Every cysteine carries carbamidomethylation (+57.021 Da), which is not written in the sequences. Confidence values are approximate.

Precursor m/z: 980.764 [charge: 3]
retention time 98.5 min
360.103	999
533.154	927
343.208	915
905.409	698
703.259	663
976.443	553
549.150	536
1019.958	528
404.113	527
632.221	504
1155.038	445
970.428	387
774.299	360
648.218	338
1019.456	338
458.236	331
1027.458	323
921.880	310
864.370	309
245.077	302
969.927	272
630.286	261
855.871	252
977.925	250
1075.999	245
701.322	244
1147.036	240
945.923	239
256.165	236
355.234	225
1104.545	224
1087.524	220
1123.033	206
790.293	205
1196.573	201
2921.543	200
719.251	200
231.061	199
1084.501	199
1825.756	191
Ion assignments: 231.06: internal-DD, 245.08: internal-DE, 256.17: internal-AAL, 343.21: y3, 355.23: internal-VAAL, 360.10: internal-DDE, 458.24: y4, 549.15: b4, 630.29: y6, 648.22: b5, 701.32: y7, 719.25: b6, 790.29: b7, 855.87: y17^2, 905.41: y9, 969.93: y19^2, 970.43: y19^2 M+1, 976.44: y10, 1019.46: y20^2, 1019.96: y20^2 M+1, 1076.00: y21^2, 1087.52: y11-17, 1104.55: y11, 1147.04: y23^2, 1196.57: y24^2, 1825.76: y18
Proposed peptide: (+42.01)-M(+15.99)DDEVAALVIDNGSGMCKAGFAGDDAPR
Confidence in the match: good, 85%
Competing matches: (+42.01)-MDDEVAALVIDNGSGM(+15.99)CKAGFAGDDAPR [speculative, 15%]
The site of the modification is ambiguous.
Mods: acetylation on the N-terminus and oxidation on M1
Monoisotopic mass: 2939.2736 Da
Source protein: Beta actin (A4D0I0)

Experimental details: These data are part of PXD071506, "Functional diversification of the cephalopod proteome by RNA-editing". Organisms in this study: Homo sapiens and Doryteuthis pealeii. Multi-protease digestion for abundance proteomics, phosphopeptide enrichment, and solvent-shift protein stability assays; LC-MS/MS on an Orbitrap Exploris 480. Proteolytic enzyme: trypsin. Spectra from Orbitrap Exploris 480, fragmentation method HCD.